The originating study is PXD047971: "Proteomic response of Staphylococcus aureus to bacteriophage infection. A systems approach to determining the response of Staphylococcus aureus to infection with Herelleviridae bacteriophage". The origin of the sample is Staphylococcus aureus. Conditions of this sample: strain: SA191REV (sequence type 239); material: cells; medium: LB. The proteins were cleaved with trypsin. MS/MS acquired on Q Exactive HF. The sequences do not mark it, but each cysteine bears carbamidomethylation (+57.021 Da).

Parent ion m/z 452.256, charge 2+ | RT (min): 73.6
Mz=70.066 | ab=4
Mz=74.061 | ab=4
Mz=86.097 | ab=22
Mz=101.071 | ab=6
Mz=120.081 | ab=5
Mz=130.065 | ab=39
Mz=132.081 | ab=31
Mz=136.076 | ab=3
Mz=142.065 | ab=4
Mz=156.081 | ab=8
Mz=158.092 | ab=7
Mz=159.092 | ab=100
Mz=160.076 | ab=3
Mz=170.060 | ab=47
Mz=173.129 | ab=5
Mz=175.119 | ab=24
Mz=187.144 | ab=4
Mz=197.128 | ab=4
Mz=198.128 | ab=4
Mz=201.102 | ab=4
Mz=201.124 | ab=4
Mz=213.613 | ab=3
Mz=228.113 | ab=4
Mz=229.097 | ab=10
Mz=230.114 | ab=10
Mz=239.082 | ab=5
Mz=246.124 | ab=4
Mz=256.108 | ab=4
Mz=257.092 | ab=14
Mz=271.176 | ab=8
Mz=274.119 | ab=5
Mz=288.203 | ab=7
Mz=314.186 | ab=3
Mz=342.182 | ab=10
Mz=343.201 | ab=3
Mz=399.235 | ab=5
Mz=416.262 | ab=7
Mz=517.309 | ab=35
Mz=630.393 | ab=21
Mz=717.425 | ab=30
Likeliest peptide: WSITQIR
Certainty: possible, 50%
Competing matches: WSITQLR (possible, 50%)
Measured neutral mass: 902.497 Da
What each peak is, taking the likeliest candidate:
  74.061 imm(T)
  86.097 imm(L/I)
  101.071 imm(Q)
  158.092 y1-NH3
  159.092 imm(W)
  173.129 SI-CO internal
  175.119 y1
  201.124 SI internal
  230.114 TQ internal
  246.124 a2
  256.108 b2-H2O
  271.176 y2-NH3
  274.119 b2
  288.203 y2
  399.235 y3-NH3
  416.262 y3
  517.309 y4
  630.393 y5
  717.425 y6